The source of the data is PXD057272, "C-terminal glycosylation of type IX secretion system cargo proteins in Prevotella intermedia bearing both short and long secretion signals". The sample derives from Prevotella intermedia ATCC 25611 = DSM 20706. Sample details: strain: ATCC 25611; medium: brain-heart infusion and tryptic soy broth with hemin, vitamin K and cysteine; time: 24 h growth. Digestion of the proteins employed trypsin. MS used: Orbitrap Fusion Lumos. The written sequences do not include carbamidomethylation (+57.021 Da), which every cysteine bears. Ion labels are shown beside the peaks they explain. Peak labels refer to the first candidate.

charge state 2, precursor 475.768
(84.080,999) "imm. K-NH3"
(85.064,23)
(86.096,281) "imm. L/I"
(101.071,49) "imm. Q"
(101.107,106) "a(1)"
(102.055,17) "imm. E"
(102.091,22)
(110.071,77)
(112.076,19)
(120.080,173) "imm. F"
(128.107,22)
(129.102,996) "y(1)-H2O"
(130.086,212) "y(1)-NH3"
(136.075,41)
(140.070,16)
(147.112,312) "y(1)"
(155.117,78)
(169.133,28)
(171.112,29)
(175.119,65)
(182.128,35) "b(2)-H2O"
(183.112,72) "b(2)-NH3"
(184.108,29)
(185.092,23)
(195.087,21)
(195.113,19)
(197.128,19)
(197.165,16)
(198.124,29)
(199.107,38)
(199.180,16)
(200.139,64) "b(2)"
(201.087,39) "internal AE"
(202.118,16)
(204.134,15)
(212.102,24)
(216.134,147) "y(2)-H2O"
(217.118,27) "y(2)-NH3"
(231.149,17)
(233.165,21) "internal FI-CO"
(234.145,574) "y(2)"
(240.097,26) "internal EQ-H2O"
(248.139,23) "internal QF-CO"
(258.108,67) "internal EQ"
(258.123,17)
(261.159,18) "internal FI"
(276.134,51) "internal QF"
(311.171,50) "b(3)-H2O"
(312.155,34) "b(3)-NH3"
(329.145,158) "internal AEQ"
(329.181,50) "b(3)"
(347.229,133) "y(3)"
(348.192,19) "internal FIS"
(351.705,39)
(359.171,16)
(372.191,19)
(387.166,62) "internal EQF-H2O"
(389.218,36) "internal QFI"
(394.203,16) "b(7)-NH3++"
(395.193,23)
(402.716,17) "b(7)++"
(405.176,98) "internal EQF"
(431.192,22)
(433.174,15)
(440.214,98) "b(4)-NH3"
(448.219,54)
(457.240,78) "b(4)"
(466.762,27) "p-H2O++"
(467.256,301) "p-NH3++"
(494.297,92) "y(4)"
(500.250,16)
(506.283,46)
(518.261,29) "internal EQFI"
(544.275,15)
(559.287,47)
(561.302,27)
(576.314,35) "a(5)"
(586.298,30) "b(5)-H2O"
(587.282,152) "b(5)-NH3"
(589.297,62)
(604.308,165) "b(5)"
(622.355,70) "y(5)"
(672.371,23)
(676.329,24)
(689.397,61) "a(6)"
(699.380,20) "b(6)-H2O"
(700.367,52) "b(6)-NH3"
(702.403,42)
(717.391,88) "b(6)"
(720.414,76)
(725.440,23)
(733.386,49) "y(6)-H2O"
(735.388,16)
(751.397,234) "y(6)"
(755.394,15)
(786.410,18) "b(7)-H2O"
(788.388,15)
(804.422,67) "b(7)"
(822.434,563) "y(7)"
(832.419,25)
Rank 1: KAEQFISK
Estimated confidence: 0.99
Modifications: none; Theoretical neutral mass: 949.5233 Da; Bond coverage: 7 of 7; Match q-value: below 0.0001